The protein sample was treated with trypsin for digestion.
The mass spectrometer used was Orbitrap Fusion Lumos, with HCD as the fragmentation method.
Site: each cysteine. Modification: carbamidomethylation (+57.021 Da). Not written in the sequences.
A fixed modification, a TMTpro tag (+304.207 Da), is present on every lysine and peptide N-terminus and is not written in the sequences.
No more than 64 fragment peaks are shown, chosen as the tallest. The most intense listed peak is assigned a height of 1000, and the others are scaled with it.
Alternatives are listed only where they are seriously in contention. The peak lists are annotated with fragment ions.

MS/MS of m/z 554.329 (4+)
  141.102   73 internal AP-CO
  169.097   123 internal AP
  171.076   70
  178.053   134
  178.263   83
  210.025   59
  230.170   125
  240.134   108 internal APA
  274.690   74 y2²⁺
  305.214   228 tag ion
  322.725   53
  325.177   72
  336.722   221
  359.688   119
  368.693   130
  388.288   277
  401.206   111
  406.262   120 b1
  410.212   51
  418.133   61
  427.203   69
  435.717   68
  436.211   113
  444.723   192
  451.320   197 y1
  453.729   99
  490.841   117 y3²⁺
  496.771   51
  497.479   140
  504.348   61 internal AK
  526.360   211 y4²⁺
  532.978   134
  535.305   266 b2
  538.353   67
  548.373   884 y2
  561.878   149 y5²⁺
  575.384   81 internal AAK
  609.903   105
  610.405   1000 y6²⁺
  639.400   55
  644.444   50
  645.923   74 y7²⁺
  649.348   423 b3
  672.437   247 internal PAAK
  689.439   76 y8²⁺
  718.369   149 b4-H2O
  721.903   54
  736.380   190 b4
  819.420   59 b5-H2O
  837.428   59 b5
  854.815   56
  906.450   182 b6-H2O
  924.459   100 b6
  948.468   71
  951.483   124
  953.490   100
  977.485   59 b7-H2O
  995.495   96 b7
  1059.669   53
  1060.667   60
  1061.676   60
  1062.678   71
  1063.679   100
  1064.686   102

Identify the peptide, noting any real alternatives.
- TENSTSAPAAKPK (prob. 0.99)

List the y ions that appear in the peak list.
y1, y2, y3, y4, y5, y6, y7 and y8.